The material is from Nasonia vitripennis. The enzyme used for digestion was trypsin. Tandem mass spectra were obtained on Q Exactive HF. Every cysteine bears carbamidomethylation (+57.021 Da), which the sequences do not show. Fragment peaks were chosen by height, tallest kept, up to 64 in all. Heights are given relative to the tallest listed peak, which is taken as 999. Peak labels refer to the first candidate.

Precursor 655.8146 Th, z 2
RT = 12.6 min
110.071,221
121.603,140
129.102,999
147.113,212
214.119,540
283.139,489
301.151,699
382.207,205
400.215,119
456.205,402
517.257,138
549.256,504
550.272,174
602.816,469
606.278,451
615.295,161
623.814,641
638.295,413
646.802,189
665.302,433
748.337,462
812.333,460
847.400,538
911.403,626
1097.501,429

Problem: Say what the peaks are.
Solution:
147.113	y1 +K
550.272	y4 +SCR
665.302	y5 +D
812.333	y6 +M[Oxidation]
911.403	y7 +V
456.205	y7++
1097.501	y9 +SV
549.256	y9++
606.278	y10++ +N
214.119	b2 +VN
301.151	b3 +S
400.215	b4 +V
129.102	y1-H2O
748.337	y6-CH4SO
517.257	y9-CH4SO++
283.139	b3-H2O
382.207	b4-H2O
623.814	prec-CH4SO++
646.802	prec-H2O++

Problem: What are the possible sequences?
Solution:
1. VNSVVM[Oxidation]DSCRK: 0.99

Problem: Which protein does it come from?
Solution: Adenylyl cyclase-associated protein (A0A7M7QVC2), residues 1021 to 1031; the same sequence is also encoded elsewhere (other genes: 2).

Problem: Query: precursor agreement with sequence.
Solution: Expected m/z 655.8132; deviation +2.1 ppm.